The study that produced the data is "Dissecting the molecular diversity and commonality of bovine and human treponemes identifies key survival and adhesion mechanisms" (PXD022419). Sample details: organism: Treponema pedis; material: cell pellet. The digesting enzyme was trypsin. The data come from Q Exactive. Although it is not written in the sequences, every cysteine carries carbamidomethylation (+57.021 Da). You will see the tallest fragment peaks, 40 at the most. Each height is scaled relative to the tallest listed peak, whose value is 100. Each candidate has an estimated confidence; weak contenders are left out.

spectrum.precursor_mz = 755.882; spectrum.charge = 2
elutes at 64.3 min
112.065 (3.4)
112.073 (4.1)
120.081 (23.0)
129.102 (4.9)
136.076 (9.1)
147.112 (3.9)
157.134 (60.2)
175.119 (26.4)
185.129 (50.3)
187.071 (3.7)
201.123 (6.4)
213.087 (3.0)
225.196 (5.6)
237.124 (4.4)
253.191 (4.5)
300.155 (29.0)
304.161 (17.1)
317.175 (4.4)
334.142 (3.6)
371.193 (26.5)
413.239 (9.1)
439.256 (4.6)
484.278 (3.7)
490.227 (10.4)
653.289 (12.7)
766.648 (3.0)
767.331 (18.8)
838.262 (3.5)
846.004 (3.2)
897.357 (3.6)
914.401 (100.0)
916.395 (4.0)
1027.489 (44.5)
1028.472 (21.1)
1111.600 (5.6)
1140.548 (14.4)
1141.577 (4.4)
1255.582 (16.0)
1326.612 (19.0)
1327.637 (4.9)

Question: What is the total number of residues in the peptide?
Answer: Length: 13 residues.

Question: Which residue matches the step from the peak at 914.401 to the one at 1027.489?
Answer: Difference 113.088, in line with leucine or isoleucine (L/I) (residue mass 113.084).

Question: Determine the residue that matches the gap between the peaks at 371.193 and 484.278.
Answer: Gap 113.085: leucine or isoleucine (L/I), residue mass 113.084.

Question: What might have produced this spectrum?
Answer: ALADLIFNYGEER, 99%

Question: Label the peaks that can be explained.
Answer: y1 175.12 | y2 304.16 | y4 490.23 | y5 653.29 | y6 767.33 | y7 914.40 | y8 1027.49 | b2 185.13 | b4 371.19 | b5 484.28 | a2 157.13 | int AD 187.07 | int LAD 300.16 | int LADL 413.24 | imm. F 120.08 | imm. Y 136.08

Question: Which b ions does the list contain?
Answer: b2, b4 and b5.

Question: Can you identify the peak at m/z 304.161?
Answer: The peak at m/z 304.161 comes from y2, that is, the last 2 residues (ER), charge 1+.

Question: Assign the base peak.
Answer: That peak, m/z 914.401, is y7: the last 7 residues (FNYGEER), charge 1+.